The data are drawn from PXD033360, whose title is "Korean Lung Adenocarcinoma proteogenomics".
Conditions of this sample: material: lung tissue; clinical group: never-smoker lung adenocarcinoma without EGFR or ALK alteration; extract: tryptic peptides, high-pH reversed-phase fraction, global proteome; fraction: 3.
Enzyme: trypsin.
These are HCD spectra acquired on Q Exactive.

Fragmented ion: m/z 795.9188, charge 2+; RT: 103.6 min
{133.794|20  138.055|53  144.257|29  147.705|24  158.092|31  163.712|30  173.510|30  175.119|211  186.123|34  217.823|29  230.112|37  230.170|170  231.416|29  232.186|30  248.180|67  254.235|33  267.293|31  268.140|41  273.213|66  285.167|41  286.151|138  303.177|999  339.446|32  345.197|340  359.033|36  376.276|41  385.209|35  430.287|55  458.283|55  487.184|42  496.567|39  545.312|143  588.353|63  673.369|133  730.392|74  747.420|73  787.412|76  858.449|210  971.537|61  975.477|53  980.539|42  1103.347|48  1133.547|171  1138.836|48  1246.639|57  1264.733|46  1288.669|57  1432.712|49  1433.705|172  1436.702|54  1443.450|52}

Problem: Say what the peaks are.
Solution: y1-NH3 (158.092); y1 (175.119); intact tag (230.170); y2-H2O (285.167); y2-NH3 (286.151); y2 (303.177); b1 (345.197); a2 (430.287); b2 (458.283); b3 (545.312); b5 (673.369); b6 (730.392); p-NH3^2+ (787.412); b7 (858.449); b8 (971.537); y9 (975.477); y11 (1133.547); y12 (1246.639); b11 (1288.669)

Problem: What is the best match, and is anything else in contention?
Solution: [TMT6plex]-DLSAGGQLTTDQR
Est. probability: 99%

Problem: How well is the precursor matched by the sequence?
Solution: A theoretical m/z of 795.9179 puts the error at +1.2 ppm.

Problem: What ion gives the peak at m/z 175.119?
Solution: The peak at m/z 175.119 belongs to y1, i.e. the last residue (R), charge 1+.

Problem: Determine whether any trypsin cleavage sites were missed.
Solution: There are none.

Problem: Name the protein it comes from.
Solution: Ras GTPase-activating-like protein IQGAP1 (IQGAP1, P46940), residues 1210 to 1222.